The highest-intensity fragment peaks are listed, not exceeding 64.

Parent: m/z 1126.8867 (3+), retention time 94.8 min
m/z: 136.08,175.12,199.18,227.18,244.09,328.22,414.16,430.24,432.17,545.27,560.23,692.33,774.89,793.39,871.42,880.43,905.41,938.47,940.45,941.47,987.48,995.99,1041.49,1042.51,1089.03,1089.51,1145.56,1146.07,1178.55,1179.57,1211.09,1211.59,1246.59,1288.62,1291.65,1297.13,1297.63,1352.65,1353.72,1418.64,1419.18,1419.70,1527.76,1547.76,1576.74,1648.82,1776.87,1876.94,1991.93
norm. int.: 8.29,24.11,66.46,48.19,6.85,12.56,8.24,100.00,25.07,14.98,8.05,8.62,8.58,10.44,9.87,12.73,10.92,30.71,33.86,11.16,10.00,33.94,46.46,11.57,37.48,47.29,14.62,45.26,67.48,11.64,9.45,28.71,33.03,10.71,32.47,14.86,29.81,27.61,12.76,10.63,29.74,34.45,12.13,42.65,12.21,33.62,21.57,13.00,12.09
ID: LITGSADQTAMLWDVQTGAQLHTFTFDSPAR, confident
Molecular formula: C149H228N40O48S | Calculated mass: 3377.6350 Da | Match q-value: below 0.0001 | From protein: Eukaryotic translation initiation factor 3 subunit I (LOC101262979, A0A3Q7JK86) | Location: 67-97 | Measured neutral mass: 3377.638 Da | Residues whose order the peaks leave open: G4-Q8, G18-A19, S28-A30
Ions assigned:
430.24 → y4
1178.55 → y10
199.18 → a2
227.18 → b2
1089.51 → b11
1041.49 → y9
1547.76 → y14
1089.03 → y19 2+
1419.70 → y12
995.99 → y18 2+
940.45 → y8
1648.82 → y15
1246.59 → y22 2+
1291.65 → y11
938.47 → y17 2+
1297.63 → y23 2+ isotope
1211.59 → b23-NH3 2+
1352.65 → y24-NH3 2+
175.12 → y1
1776.87 → y16
545.27 → y5
1297.13 → y23 2+
1145.56 → y20 2+
880.43 → y16-NH3 2+
328.22 → b3
1576.74 → y29 2+
941.47 → b10-NH3
1288.62 → y23-NH3 2+
793.39 → y7
987.48 → y18-NH3 2+
1211.09 → y21 2+
692.33 → y6
244.09 → internal-DQ

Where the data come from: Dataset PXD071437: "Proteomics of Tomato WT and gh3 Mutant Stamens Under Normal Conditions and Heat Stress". organism=Solanum lycopersicum. Sample conditions: strain: Micro-Tom; material: stamens from 10 mm floral buds. Protein digestion was performed with trypsin. For these measurements the instrument was Q Exactive.